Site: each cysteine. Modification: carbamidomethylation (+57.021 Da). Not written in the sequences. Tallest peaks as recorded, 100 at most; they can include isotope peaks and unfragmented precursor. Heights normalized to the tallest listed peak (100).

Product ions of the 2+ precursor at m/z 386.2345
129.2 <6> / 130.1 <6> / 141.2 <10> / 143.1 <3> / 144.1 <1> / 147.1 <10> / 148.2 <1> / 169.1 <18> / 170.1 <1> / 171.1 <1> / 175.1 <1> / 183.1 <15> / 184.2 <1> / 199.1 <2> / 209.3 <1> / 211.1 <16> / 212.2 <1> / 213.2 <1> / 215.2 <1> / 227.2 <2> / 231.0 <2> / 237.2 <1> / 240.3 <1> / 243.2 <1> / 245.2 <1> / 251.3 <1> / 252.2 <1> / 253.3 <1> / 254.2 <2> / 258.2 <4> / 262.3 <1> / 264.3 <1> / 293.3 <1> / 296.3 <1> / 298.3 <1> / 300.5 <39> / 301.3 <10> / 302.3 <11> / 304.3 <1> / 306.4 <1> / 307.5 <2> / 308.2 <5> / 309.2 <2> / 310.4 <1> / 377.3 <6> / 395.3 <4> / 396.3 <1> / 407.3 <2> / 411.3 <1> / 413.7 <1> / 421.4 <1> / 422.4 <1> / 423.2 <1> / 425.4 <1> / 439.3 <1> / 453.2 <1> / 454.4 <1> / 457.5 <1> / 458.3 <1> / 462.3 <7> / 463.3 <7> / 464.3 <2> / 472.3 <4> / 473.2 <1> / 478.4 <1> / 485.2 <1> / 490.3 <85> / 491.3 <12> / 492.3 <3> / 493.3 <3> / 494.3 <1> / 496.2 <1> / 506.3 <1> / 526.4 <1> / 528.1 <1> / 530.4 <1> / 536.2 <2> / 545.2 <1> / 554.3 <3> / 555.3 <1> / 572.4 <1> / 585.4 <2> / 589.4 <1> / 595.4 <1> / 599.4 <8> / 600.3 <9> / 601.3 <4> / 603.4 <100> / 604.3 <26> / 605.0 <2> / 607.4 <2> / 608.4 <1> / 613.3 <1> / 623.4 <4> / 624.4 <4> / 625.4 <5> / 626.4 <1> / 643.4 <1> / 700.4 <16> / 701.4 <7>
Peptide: APLITEK, probability 0.99
Modifications: none; Theoretical neutral mass: 770.4538 Da; Bonds covered: 5 of 6; Observed mass: 770.454 Da
Identified fragments:
* 603.4 = y5
* 490.3 = y4
* 604.3 = y5 isotope
* 169.1 = b2
* 700.4 = y6
* 491.3 = y4 isotope
* 302.3 = y5^2
* 141.2 = a2
* 147.1 = y1
* 701.4 = y6 isotope
* 129.2 = y1-H2O
* 625.4 = b6
* 472.3 = y4-H2O
* 395.3 = b4
* 585.4 = y5-H2O
* 626.4 = b6 isotope
* 396.3 = b4 isotope
* 473.2 = y4-H2O isotope

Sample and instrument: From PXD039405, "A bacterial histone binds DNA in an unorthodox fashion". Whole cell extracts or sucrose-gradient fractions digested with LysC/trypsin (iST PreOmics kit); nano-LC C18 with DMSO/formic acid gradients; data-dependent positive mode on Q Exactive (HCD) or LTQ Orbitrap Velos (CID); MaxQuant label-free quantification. The sample: organism: Bdellovibrio bacteriovorus; material: cells; extract: sucrose gradient top fraction (soluble cytosolic proteins); method: LTQ Orbitrap Velos, CID, 120 min stepped gradient. Digestion was done with trypsin. For these spectra the fragmentation method was CID. Fragment masses are of low resolution, good to about 0.5 m/z.